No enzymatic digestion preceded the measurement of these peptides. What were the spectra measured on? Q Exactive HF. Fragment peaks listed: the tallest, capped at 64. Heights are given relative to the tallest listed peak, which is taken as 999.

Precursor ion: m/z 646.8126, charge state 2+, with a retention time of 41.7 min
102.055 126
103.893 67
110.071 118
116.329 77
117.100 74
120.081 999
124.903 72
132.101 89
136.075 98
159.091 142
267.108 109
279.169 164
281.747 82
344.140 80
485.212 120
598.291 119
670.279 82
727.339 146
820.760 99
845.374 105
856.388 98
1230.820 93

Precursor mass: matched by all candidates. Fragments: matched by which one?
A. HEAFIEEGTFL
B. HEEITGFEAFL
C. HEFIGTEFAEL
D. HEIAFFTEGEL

The answer is A.

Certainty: very high, 99%
Matched peaks:
ion	m/z
immonium E	102.055
immonium H	110.071
immonium F	120.081
y1+	132.101
b2+	267.108
y2+	279.169
b4+	485.212
b5+	598.291
b6+	727.339
b7+	856.388